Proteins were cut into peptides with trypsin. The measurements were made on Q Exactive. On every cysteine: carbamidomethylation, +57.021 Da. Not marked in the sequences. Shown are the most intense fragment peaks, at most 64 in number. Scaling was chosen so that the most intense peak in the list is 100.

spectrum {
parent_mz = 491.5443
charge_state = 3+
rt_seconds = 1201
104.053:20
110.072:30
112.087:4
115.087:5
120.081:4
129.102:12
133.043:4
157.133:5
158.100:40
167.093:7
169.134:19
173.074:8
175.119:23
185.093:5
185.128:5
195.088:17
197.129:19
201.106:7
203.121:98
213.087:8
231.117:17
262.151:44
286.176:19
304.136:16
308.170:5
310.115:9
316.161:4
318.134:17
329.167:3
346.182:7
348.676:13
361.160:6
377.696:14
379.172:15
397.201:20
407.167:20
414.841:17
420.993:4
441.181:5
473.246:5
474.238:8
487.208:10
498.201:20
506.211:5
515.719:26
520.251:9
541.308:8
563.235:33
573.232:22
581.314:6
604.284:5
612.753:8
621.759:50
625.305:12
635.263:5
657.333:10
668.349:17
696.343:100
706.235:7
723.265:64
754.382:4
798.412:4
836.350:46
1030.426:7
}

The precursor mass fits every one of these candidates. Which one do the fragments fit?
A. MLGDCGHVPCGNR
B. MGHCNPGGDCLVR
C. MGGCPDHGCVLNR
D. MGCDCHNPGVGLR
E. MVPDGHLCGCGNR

E, MVPDGHLCGCGNR.

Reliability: secure, 99%
Fragment assignments:
- 104.053: M immonium
- 110.072: H immonium
- 112.087: R-NH3 immonium
- 133.043: C(cam) immonium
- 167.093: internal GH-CO
- 169.134: internal VP-CO
- 175.119: y1
- 185.093: internal PD-CO
- 195.088: internal GH
- 197.129: internal VP
- 203.121: a2
- 213.087: internal PD
- 231.117: b2
- 308.170: internal GHL
- 310.115: internal DGH
- 346.182: y3
- 407.167: internal PDGH
- 414.841: y11+++
- 487.208: y8++
- 506.211: y4
- 515.719: y9++
- 520.251: internal PDGHL
- 563.235: y5
- 573.232: y10++
- 612.753: y11-H2O++
- 621.759: y11++
- 706.235: y6-NH3
- 723.265: y6
- 836.350: y7
- 1030.426: y9